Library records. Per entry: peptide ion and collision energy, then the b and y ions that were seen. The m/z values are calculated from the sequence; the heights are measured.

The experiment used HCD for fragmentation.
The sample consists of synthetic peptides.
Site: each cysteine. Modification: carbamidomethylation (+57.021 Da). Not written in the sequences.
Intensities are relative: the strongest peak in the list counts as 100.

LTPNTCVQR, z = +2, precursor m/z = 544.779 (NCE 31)
175.1190[5.8] [y1]  215.1390[9.5] [b2]  303.1775[5.3] [y2]  389.1872[0.6] [y6(2+)]
402.2459[1.8] [y3]  437.7136[100.0] [y7(2+)]  488.2375[8.2] [y8(2+)]  562.2766[5.5] [y4]
663.3243[10.8] [y5]  777.3672[12.5] [y6]  874.4200[37.3] [y7]  975.4677[0.7] [y8]

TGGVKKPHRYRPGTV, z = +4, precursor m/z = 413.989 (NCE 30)
118.0863[1.4] [y1]  159.0764[4.8] [b2]  216.0979[1.7] [b3]  361.5333[4.1] [y9(3+)]
424.7405[1.5] [y7(2+)]  446.9300[6.6] [y11(3+)]  478.9407[2.8] [b13(3+)]  479.9528[4.1] [y12(3+)]
493.2700[5.6] [y8(2+)]  498.9599[19.4] [y13(3+)]  512.6233[9.5] [b14(3+)]  517.9670[100.0] [y14(3+)]
541.7963[51.4] [y9(2+)]  605.8438[24.2] [y10(2+)]  669.8913[28.4] [y11(2+)]  692.3726[1.7] [y6]
719.4255[2.2] [y12(2+)]

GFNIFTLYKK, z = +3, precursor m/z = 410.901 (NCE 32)
147.1128[27.2] [y1]  205.0972[33.4] [b2]  219.6392[1.0] [y3(2+)]  275.2078[57.5] [y2]
276.1812[1.6] [y4(2+)]  319.1401[13.2] [b3]  326.7050[4.2] [y5(2+)]  400.2393[10.2] [y6(2+)]
432.2242[3.5] [b4]  438.2711[60.0] [y3]  456.7813[4.7] [y7(2+)]  513.8027[3.4] [y8(2+)]
551.3552[34.9] [y4]  652.4028[67.8] [y5]  799.4713[100.0] [y6]  912.5553[3.2] [y7]

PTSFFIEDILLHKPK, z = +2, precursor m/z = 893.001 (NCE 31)
147.1128[8.7] [y1]  199.1077[34.0] [b2]  244.1656[100.0] [y2]  286.1397[31.2] [b3]
372.2605[47.6] [y3]  433.2082[33.6] [b4]  509.3195[36.1] [y4]  580.2766[40.0] [b5]
603.3663[4.2] [y10(2+)]  622.4035[24.9] [y5]  676.9005[7.9] [y11(2+)]  693.3607[19.6] [b6]
707.3743[3.9] [b12(2+)]  735.4875[21.4] [y6]  750.4347[9.6] [y12(2+)]  771.4218[16.7] [b13(2+)]
793.9507[29.4] [y13(2+)]  819.9481[1.6] [b14(2+)]  822.4033[10.7] [b7]  844.4745[17.4] [y14(2+)]
848.5717[21.6] [y7]  937.4302[21.4] [b8]  963.5986[35.9] [y8]  1050.5143[11.6] [b9]
1092.6411[58.9] [y9]  1163.5983[11.7] [b10]  1205.7252[47.7] [y10]  1276.6824[6.3] [b11]
1352.7937[35.6] [y11]  1413.7413[13.0] [b12]  1499.8621[10.6] [y12]  1541.8362[21.5] [b13]
1586.8940[14.3] [y13]  1687.9418[3.0] [y14]

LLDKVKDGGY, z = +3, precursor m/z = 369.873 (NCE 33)
182.0812[100.0] [y1]  227.1754[8.2] [b2]  239.1026[30.8] [y2]  296.1241[3.3] [y3]
383.7083[18.5] [y7(2+)]  411.1510[18.7] [y4]  441.2218[18.9] [y8(2+)]  470.2973[4.0] [b4]
497.7638[9.4] [y9(2+)]  539.2460[63.3] [y5]  569.3657[3.7] [b5]  638.3144[53.3] [y6]
766.4094[21.0] [y7]  881.4363[20.2] [y8]

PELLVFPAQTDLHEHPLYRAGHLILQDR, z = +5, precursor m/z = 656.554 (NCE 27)
175.1190[19.7] [y1]  227.1026[51.0] [b2]  340.1867[59.0] [b3]  418.2045[3.8] [y3]
453.2708[57.5] [b4]  517.9633[14.8] [y13(3+)]  531.2885[32.6] [y4]  552.3392[93.8] [b5]
563.6497[4.3] [y14(3+)]  606.6638[3.2] [y15(3+)]  652.3502[23.6] [y16(3+)]  690.0448[19.4] [y17(3+)]
699.4076[85.2] [b6]  728.3871[21.7] [y18(3+)]  762.0697[61.6] [y19(3+)]  776.4413[35.3] [y13(2+)]
804.7559[49.4] [y20(3+)]  828.4349[55.7] [y21(3+)]  844.9708[12.7] [y14(2+)]  860.7858[100.0] [y22(3+)]
867.4974[7.1] [b8]  909.4921[9.0] [y15(2+)]  978.0215[8.3] [y16(2+)]